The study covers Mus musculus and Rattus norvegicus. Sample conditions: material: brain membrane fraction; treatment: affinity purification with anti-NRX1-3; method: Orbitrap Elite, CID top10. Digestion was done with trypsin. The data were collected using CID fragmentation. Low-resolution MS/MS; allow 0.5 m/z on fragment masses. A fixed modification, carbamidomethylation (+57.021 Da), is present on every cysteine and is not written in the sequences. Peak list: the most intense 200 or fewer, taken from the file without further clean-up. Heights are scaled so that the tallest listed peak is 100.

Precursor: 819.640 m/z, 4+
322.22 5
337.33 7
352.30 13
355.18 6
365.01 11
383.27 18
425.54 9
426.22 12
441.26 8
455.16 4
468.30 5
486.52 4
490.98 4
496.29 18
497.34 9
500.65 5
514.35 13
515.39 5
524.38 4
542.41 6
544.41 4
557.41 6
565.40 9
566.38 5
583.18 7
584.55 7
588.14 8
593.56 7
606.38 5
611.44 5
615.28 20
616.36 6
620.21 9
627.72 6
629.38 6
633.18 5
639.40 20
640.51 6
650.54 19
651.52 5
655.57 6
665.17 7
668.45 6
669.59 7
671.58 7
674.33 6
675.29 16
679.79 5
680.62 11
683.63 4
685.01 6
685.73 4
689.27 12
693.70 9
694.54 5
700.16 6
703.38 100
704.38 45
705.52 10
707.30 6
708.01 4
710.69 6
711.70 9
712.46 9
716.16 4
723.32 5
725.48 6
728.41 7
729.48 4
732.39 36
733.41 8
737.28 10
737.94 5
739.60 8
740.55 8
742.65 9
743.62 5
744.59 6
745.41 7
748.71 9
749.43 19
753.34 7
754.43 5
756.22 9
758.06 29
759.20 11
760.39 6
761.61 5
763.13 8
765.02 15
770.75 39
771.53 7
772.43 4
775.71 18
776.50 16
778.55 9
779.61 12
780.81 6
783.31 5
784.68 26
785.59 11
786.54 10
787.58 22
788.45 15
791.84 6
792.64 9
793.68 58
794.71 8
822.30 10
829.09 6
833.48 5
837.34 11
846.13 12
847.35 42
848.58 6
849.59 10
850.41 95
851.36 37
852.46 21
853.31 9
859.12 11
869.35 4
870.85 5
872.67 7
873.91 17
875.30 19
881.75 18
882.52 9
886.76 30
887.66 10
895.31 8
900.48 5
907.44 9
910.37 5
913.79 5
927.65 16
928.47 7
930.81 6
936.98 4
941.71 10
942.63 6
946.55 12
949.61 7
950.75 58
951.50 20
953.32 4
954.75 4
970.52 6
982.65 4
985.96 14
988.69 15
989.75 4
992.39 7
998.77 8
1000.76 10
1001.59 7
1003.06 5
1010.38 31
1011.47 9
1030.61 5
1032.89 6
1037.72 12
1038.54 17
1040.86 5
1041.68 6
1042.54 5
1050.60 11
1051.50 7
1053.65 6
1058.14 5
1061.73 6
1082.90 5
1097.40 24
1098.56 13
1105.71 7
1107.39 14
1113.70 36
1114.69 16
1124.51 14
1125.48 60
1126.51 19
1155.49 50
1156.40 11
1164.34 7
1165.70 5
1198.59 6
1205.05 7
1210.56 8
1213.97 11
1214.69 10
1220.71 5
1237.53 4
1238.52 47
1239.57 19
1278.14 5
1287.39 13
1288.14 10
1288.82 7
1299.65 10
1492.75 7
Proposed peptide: AADGPGDRFIIGESQAGEQPTQTVM(+15.99)PGQVM(+15.99)R
How sure: confident
Chemical formula: C136H219N41O49S2 | Intensity explained: 26% | Backbone bonds with an ion: 11 of 30 | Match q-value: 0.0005 | Order not fixed by the main ion series: A1-E13, S14-Q15, P20-Q22, T23-V24, G27-V29, M30-R31
Peaks accounted for: 322.22 (y2), 352.30 (y6++), 606.38 (y5), 650.54 (b13++), 703.38 (y6), 704.38 (y6 isotope), 758.06 (b15++), 793.68 (b16++), 822.30 (b17++), 846.13 (y15++), 850.41 (y7), 851.36 (y7 isotope), 881.75 (y16++), 886.76 (b18++), 950.75 (b19++), 1050.60 (y9), 1051.50 (y9 isotope), 1113.70 (b22++ or b11), 1213.97 (b24++), 1287.39 (b25++), 1299.65 (b13)